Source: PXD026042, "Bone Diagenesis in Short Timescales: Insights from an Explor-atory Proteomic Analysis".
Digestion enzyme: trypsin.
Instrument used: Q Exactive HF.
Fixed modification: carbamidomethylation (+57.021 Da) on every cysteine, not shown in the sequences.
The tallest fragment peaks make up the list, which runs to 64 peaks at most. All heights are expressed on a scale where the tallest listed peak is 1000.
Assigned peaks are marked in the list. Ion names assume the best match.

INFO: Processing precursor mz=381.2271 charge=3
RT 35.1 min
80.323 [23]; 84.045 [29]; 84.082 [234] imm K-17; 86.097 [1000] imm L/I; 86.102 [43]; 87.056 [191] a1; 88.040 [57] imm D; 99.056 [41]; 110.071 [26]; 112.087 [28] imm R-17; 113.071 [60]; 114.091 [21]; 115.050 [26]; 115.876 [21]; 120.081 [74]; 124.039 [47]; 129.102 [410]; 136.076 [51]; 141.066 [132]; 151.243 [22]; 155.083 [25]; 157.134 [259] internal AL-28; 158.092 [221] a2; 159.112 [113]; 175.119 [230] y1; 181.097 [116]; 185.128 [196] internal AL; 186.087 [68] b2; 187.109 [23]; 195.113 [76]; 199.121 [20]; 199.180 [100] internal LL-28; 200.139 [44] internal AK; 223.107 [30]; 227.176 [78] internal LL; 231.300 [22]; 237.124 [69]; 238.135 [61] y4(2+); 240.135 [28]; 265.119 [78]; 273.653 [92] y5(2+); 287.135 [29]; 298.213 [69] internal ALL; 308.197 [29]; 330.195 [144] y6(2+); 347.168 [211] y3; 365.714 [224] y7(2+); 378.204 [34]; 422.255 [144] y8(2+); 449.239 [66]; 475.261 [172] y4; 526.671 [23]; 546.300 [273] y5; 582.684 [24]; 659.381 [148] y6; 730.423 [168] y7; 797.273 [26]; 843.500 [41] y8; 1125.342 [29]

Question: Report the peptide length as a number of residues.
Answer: It has 11 residues.

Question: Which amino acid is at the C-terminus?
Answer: R, that is, arginine.

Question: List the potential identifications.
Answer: NALLALAKGDR
Reliability: 99%